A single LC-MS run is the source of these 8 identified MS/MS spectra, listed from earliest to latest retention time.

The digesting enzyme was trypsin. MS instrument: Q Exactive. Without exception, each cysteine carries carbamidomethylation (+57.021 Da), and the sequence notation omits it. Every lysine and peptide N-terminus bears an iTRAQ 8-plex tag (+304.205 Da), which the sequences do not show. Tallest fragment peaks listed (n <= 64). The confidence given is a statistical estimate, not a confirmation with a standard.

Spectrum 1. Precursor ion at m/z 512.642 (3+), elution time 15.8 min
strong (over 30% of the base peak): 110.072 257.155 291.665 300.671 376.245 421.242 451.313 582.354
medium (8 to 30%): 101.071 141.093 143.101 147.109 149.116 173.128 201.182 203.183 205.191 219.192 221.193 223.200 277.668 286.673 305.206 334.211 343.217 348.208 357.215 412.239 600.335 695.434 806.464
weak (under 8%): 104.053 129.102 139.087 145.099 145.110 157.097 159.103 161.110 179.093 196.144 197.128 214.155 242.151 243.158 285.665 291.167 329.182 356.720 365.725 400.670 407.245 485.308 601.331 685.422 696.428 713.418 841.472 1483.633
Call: AHSIQIMK (firm, 99%)
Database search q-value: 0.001
Assignments: {"H immonium": 110.072, "b3^2": 300.671, "b1": 376.245, "b2^2": 257.155, "b3-18^2": 291.665, "y2": 582.354, "y1": 451.313, "b5^2": 421.242, "y3": 695.434, "b3": 600.335, "b4-18^2": 348.208, "Q immonium": 101.071, "b5-18^2": 412.239, "y4-17": 806.464, "b4^2": 357.215, "a2": 485.308, "b5": 841.472, "M immonium": 104.053, "b4": 713.418, "a4": 685.422}

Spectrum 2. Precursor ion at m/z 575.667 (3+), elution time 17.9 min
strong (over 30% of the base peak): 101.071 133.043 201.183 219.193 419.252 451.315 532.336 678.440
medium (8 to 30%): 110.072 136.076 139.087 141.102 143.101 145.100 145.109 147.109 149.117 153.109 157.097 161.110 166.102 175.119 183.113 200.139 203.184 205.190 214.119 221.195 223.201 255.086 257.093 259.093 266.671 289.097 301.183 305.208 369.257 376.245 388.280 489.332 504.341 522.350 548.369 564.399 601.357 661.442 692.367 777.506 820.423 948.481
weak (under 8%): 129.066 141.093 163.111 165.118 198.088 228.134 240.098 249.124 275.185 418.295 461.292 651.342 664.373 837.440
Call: NICQQVNIK (firm, 99%)
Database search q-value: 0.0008
Assignments: {"b1": 419.252, "y1": 451.315, "b2": 532.336, "C(cam) immonium": 133.043, "Q immonium": 101.071, "y3": 678.440, "whole tag": 305.208, "b3": 692.367, "y2": 564.399, "b5": 948.481, "b4": 820.423, "a2": 504.341, "y4": 777.506, "a3": 664.373}

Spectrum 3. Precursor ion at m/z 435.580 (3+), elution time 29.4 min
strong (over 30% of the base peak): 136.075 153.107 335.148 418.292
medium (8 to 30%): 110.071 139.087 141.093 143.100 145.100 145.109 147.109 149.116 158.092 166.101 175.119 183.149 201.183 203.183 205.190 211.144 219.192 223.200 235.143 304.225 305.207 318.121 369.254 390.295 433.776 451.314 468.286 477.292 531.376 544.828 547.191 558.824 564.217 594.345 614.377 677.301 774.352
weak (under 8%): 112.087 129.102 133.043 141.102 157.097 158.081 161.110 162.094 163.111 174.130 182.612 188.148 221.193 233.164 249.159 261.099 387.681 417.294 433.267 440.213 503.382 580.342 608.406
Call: LLPLNDCR (firm, 99%)
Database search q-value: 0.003
Assignments: {"b1": 418.292, "y2": 335.148, "y4": 564.217, "y6": 774.352, "b2": 531.376, "y1": 175.119, "y5": 677.301, "a1": 390.295, "y2-17": 318.121, "y1-17": 158.092, "y4-17": 547.191, "internal PLND": 440.213, "R-17 immonium": 112.087, "C(cam) immonium": 133.043, "a2": 503.382, "y6^2": 387.681}

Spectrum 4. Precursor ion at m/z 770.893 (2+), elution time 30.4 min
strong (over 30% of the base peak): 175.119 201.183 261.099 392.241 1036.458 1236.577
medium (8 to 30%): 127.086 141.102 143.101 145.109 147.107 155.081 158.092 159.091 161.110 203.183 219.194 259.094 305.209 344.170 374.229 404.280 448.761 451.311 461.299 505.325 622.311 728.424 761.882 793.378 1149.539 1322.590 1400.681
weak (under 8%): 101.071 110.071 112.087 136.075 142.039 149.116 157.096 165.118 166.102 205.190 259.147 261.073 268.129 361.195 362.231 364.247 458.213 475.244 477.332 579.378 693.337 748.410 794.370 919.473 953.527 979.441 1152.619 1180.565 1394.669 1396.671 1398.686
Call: SLGGEGNFNWR (firm, 99%)
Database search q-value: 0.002
Assignments: {"y9": 1036.458, "y1": 175.119, "b1": 392.241, "y10": 1149.539, "y6": 793.378, "W immonium": 159.091, "b2": 505.325, "whole tag": 305.209, "y4": 622.311, "precursor-18^2": 761.882, "y1-17": 158.092, "y2-17": 344.170, "R-17 immonium": 112.087, "b7": 919.473, "y8": 979.441, "y2": 361.195, "y3": 475.244, "b5": 748.410, "y3-17": 458.213, "a1": 364.247, "a2": 477.332}

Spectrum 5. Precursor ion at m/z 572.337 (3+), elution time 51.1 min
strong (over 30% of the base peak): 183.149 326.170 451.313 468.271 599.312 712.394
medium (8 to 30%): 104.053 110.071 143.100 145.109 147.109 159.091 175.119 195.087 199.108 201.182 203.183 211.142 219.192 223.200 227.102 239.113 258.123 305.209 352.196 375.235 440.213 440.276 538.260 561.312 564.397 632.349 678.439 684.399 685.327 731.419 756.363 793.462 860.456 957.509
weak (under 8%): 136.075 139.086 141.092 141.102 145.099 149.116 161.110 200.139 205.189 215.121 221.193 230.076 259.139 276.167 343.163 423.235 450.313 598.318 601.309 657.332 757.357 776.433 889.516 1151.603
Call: YMLPLDNLK (firm, 99%)
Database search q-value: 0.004
Assignments: {"b2": 599.312, "b1": 468.271, "y1": 451.313, "b3": 712.394, "internal LP-28": 183.149, "internal PLD": 326.170, "whole tag": 305.209, "a3": 684.399, "a1": 440.276, "internal LP": 211.142, "y2": 564.397, "M immonium": 104.053, "y3": 678.439, "y4": 793.462, "internal PLDN": 440.213, "internal DN": 230.076, "y4-17": 776.433, "y5-17": 889.516, "b7": 1151.603, "Y immonium": 136.075}

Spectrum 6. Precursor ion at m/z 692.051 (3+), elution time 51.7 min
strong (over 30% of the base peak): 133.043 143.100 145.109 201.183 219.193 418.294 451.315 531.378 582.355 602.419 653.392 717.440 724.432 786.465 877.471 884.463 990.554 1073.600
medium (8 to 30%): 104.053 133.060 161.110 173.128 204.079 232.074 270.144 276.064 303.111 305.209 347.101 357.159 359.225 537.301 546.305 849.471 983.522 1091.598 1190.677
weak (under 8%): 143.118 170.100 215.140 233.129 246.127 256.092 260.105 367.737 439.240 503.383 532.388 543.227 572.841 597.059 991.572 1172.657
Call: LLADCITVCAAMK (good, 90%)
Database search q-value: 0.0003
Species: Ctenopharyngodon idella
Assignments: {"b1": 418.294, "y1": 451.315, "b2": 531.378, "b5": 877.471, "y2": 582.355, "b4": 717.440, "b7-18": 1073.600, "y3": 653.392, "C(cam) immonium": 133.043, "b3": 602.419, "b6": 990.554, "y5": 884.463, "y4": 724.432, "whole tag": 305.209, "internal CA": 232.074, "b7": 1091.598, "internal CAA": 303.111, "internal DC": 276.064, "internal ADC": 347.101, "y6": 983.522, "b8": 1190.677, "internal CA-28": 204.079, "a5": 849.471, "M immonium": 104.053, "a2": 503.383, "internal VC": 260.105, "b8-18": 1172.657, "internal IT": 215.140}

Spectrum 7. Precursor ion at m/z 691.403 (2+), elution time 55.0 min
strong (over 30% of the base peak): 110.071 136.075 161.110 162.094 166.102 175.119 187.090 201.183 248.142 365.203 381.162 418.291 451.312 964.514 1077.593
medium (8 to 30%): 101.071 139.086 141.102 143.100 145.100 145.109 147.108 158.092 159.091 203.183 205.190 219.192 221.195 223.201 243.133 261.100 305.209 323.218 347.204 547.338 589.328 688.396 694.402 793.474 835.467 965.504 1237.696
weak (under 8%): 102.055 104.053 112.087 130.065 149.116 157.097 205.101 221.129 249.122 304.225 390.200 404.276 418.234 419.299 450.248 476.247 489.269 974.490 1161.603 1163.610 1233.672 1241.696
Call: IEFVIETAR (firm, 99%)
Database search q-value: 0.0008
Assignments: {"y1": 175.119, "y8": 964.514, "b1": 418.291, "y7": 835.467, "y3": 347.204, "b2": 547.338, "y5": 589.328, "b3": 694.402, "y1-17": 158.092, "b4": 793.474, "y6": 688.396, "E immonium": 102.055, "internal EFVI": 489.269, "R-17 immonium": 112.087, "y4": 476.247, "y7^2": 418.234}

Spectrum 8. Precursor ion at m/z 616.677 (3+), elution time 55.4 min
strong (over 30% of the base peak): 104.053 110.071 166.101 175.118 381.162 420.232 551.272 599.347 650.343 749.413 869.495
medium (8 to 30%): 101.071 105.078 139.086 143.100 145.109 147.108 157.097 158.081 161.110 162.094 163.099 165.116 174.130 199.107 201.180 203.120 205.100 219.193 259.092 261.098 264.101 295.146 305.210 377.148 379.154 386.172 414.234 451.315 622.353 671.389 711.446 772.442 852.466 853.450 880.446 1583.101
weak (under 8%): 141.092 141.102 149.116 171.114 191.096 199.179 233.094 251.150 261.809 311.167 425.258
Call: DMVVMVPTFVLHR (firm, 99%)
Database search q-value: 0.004
Assignments: {"b3": 650.343, "y7": 869.495, "b4": 749.413, "y1": 175.118, "b2": 551.272, "M immonium": 104.053, "b1": 420.232, "H immonium": 110.071, "b5": 880.446, "y6": 772.442, "whole tag": 305.210, "y7-17": 852.466, "internal PT": 199.107, "a3": 622.353, "y2-17": 295.146, "y5": 671.389, "y3": 425.258, "internal LH": 251.150}